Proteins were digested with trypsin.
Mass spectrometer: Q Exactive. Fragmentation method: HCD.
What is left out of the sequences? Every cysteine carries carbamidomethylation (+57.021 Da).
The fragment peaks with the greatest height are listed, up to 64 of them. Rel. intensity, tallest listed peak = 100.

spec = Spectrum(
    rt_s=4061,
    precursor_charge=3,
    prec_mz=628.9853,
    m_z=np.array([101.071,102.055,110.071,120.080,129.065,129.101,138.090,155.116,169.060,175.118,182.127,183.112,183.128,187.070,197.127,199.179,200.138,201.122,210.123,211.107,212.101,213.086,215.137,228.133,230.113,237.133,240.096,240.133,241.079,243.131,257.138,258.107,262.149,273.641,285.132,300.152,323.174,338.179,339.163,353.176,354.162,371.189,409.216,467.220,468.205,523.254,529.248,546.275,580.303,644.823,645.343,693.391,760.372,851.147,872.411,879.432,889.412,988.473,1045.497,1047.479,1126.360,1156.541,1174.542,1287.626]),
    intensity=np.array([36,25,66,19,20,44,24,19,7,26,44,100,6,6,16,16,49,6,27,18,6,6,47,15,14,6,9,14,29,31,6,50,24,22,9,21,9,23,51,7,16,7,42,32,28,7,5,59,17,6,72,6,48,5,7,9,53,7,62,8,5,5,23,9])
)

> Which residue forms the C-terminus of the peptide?
Arginine, i.e. R.

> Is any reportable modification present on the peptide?
No reportable modification.

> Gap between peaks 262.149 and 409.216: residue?
Subtraction gives 147.067, which matches the residue mass of phenylalanine (F) (147.068).

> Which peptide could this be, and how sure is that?
QVQEILEGVEDVHFSR
Certainty: 99%

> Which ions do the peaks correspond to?
y1 (175.118), y2 (262.149), y3 (409.216), y4 (546.275), y4++ (273.641), y5 (645.343), y5++ (323.174), y6 (760.372), y7 (889.412), y8 (988.473), y9 (1045.497), y9++ (523.254), y10 (1174.542), y11 (1287.626), b2 (228.133), y4-NH3 (529.248), y10-H2O (1156.541), b2-H2O (210.123), b2-NH3 (211.107), b3-H2O (338.179), b3-NH3 (339.163), b4-H2O (467.220), b4-NH3 (468.205), b5-H2O (580.303), b6-H2O (693.391), a1 (101.071), a2 (200.138), int EG-H2O (169.060), int EG (187.070), int EI-CO (215.137), int QE-CO (230.113), int VH (237.133), int QE-H2O (240.096), int EI (243.131), int HF-CO (257.138), int QE (258.107), int HF (285.132), int LEG (300.152), int QEI (371.189), Imm-E (102.055), Imm-H (110.071), Imm-F (120.080)

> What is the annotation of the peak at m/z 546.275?
Peak at m/z 546.275, assigned y4: the last 4 residues (HFSR), charge 1+.

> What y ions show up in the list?
y1, y2, y3, y4, y5, y6, y7, y8, y9, y10 and y11.

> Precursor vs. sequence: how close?
We calculate m/z 628.9865, so the error is -1.9 ppm.

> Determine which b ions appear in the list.
b2.